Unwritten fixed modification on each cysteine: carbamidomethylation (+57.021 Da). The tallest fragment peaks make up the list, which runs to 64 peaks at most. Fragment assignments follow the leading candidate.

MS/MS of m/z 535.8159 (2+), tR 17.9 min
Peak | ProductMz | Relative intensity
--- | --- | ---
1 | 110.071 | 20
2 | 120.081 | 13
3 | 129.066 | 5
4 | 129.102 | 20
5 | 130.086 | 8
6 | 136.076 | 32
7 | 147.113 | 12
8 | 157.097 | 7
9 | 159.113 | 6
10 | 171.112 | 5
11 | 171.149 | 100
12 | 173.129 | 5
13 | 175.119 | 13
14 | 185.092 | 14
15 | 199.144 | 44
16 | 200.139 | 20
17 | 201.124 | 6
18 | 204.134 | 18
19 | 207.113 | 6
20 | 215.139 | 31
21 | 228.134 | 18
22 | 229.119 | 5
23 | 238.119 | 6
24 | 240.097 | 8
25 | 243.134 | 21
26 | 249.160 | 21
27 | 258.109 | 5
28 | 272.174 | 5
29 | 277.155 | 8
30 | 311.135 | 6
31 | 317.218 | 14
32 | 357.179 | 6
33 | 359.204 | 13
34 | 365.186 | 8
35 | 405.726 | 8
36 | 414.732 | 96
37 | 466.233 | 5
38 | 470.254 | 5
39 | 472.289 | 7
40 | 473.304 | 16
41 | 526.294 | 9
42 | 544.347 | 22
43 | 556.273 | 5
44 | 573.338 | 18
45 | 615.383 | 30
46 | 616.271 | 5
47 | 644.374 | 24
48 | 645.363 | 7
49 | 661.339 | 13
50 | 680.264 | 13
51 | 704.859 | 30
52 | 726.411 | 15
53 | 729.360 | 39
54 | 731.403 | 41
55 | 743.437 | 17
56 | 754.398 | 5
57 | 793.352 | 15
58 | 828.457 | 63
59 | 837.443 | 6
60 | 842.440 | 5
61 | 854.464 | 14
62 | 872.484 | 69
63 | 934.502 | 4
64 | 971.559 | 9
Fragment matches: 171.149 = a2, 872.484 = y9, 199.144 = b2, 615.383 = y7, 544.347 = y6, 129.102 = y1-H2O, 228.134 = int(AGV), 204.134 = y2, 743.437 = y8, 473.304 = y5, 726.411 = y8-NH3, 854.464 = y9-H2O, 317.218 = y3, 147.113 = y1, 971.559 = y10, 130.086 = y1-NH3, 357.179 = int(VEQ)
Potential peptides:
1. VVEQAAGVLGK: 0.99
Modified residues: none; Precursor mass error: +3.8 ppm; Explained intensity: 38%; Cleavages seen: 9 of 10; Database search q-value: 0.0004; Order not shown by the fragments: G7-V8

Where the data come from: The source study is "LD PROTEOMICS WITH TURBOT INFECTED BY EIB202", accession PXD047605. The sample is from Scophthalmus maximus. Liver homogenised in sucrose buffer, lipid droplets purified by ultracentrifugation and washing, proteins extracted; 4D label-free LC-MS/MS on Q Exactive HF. Experimental condition: material: liver lipid droplets; time: 48 hours post-injection; treatment: PBS injection (control). The proteins were cleaved with trypsin. How were the spectra acquired? On Q Exactive HF, using HCD.